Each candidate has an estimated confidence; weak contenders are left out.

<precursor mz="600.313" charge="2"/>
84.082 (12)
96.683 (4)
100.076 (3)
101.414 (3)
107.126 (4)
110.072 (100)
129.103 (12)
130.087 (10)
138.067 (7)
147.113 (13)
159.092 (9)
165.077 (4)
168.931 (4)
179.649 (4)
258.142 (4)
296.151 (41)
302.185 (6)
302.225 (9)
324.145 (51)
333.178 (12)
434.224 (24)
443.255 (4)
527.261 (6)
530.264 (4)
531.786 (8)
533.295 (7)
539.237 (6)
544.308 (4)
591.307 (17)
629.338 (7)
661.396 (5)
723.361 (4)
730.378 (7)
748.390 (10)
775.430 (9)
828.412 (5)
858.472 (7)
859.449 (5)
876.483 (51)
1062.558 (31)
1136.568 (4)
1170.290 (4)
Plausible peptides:
1) HWTNKVTGEK: 0.99
Explained intensity: 83%
Neutral mass: 1198.611 Da
Peak identities: {"y_1+": 147.113, "y_3+": 333.178, "y_4+": 434.224, "y_5+": 533.295, "y_6+": 661.396, "y_7+": 775.430, "y_8+": 876.483, "y_9+": 1062.558, "y_9++": 531.786, "b_2+": 324.145, "b_4+": 539.237, "b_9++": 527.261, "y_1-H2O+": 129.103, "y_1-NH3+": 130.087, "y_2-H2O+": 258.142, "y_8-H2O+": 858.472, "y_8-NH3+": 859.449, "b_6-H2O+": 748.390, "a_2+": 296.151, "parent-H2O++": 591.307, "imm K-NH3": 84.082, "imm H": 110.072, "imm W": 159.092}

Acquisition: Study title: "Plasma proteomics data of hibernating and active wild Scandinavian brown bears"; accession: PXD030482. Derived from Ursus arctos arctos. Plasma proteomics of wild subadult Scandinavian brown bears sampled during hibernation (winter) and in the active state (summer). Paired winter and summer samples from the same bears allow identification of proteins linked to hibernation physiology. Sample conditions: material: blood plasma (EDTA); extract: 50K MWCO filter permeate. enzyme=trypsin. MS instrument: Q Exactive HF | fragmentation: HCD.